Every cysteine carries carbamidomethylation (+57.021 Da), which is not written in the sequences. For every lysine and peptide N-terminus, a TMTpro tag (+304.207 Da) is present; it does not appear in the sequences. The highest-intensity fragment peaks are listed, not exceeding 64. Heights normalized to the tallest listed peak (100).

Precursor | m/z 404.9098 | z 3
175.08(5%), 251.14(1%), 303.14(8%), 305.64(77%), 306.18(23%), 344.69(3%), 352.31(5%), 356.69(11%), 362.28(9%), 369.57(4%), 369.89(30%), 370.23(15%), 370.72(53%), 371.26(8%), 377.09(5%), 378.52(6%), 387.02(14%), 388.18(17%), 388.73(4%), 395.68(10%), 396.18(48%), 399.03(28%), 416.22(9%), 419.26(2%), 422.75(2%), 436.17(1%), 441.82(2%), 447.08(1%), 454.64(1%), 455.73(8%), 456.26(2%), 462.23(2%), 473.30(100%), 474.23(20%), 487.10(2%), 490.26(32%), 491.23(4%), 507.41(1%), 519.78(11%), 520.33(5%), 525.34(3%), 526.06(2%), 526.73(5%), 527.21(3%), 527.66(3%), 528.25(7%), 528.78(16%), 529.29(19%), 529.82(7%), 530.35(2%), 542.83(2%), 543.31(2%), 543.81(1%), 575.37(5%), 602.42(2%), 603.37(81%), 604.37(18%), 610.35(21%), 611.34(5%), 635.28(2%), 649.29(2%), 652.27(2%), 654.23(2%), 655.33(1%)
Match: GGALHGIQR (confidence 99%)
Modifications: only the fixed ones
Monoisotopic mass: 1211.7059 Da
Precursor mass error: +1.3 ppm
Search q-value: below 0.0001
Organism: Streptomyces formicae
Measured neutral mass: 1211.708 Da
Residues whose order the peaks leave open: G1-G2
Annotated peaks: 175.08 (y1), 303.14 (y2), 305.64 (y5++), 362.28 (b1 or y6++), 370.72 (b5++), 416.22 (y3), 419.26 (b2), 455.73 (b7++), 473.30 (y4), 474.23 (y4 isotope), 490.26 (b3), 491.23 (b3 isotope), 519.78 (b8++), 603.37 (b4), 604.37 (b4 isotope), 610.35 (y5), 611.34 (y5 isotope)

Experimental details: The sample originates from Streptomyces formicae. The peptides come from proteins digested with trypsin. The spectra come from Orbitrap Eclipse, and fragmentation was by CID. Expect fragment mass errors of up to 0.5 m/z.